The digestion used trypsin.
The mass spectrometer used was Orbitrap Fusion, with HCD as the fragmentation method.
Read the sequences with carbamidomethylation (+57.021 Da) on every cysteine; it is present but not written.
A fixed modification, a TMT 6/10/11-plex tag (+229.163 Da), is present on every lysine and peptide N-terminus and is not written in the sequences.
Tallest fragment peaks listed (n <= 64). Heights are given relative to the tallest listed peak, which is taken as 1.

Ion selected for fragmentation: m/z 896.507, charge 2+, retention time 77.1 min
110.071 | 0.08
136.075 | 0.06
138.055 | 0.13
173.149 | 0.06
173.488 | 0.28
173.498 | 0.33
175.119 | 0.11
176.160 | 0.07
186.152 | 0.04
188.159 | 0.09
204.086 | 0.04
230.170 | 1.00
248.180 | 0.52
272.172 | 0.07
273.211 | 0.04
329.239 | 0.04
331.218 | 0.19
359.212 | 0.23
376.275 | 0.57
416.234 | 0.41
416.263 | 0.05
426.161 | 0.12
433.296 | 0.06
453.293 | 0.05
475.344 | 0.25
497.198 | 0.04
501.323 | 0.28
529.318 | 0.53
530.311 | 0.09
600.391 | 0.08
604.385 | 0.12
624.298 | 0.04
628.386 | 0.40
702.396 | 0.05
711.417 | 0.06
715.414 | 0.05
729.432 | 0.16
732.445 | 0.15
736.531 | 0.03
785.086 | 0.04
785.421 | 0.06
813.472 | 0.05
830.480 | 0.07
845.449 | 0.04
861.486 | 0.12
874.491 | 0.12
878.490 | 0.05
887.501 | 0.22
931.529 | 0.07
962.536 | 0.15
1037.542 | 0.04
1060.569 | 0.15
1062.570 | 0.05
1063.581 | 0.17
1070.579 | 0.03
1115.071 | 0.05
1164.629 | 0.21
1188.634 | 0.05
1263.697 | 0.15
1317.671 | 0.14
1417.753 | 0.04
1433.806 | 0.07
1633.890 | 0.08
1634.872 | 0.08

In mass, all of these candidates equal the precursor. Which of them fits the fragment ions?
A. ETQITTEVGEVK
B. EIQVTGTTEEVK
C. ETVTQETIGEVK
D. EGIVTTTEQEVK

The peptide is EGIVTTTEQEVK (D). Looking at matched b and y ions, we get 7 for A, 7 for B, 7 for C and 20 for D.

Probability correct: 99%
Fragment annotation:
m/z 230.170: intact tag
m/z 331.218: a1
m/z 359.212: b1
m/z 376.275: y1
m/z 416.234: b2
m/z 475.344: y2
m/z 501.323: a3
m/z 529.318: b3
m/z 600.391: a4
m/z 604.385: y3
m/z 628.386: b4
m/z 711.417: b5-H2O
m/z 715.414: y4-NH3
m/z 729.432: b5
m/z 732.445: y4
m/z 830.480: b6
m/z 861.486: y5
m/z 887.501: parent-H2O²⁺
m/z 931.529: b7
m/z 962.536: y6
m/z 1060.569: b8
m/z 1063.581: y7
m/z 1164.629: y8
m/z 1188.634: b9
m/z 1263.697: y9
m/z 1317.671: b10
m/z 1433.806: y11